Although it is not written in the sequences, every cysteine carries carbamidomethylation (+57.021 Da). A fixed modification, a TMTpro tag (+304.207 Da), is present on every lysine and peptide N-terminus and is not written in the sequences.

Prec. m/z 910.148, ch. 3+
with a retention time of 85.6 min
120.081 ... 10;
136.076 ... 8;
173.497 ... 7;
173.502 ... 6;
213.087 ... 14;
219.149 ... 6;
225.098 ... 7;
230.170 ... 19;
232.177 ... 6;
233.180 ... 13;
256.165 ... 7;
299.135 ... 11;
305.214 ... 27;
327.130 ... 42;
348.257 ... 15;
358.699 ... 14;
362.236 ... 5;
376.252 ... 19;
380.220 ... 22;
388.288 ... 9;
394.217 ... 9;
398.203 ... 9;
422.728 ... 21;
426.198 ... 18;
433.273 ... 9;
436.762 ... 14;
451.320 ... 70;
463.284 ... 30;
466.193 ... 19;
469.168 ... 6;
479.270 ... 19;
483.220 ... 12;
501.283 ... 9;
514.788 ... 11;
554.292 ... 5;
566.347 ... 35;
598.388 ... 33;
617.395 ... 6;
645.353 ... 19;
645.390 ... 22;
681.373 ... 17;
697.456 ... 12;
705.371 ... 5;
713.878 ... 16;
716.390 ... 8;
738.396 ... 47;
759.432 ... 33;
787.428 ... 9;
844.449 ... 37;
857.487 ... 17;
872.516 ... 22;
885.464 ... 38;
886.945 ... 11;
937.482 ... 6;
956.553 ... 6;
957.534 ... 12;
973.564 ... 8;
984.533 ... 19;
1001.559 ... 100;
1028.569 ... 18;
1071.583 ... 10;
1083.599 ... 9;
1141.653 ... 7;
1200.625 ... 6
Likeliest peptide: AGPDAAGIALYSHEDVCVFK, 0.99
Elemental formula: C110[13C]14H192N26[15N]4O36S; Matched intensity: 36%; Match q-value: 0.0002; Precursor neutral mass: 2727.422 Da; Order not fixed by the main ion series: P3-D4, Y11-H13
Fragment annotation: {"451.320": "y1+", "844.449": "b7+", "598.388": "y2+", "759.432": "a6+", "305.214": "whole tag", "645.353": "b4+", "376.252": "b1+", "1028.569": "b9+", "857.487": "y4+", "348.257": "a1+", "957.534": "b8+", "697.456": "y3+", "886.945": "b15++", "1071.583": "y6+", "120.081": "imm. F", "787.428": "b6+", "433.273": "b2+", "716.390": "b5+", "136.076": "imm. Y", "1141.653": "b10+", "1200.625": "y7+", "956.553": "y5+", "469.168": "SHED internal"}

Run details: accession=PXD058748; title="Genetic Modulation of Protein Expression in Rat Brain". Biological source: Rattus norvegicus. Experimental condition: material: whole brain. The protease here was trypsin. The instrument in this experiment was Orbitrap Fusion; ions were fragmented by HCD.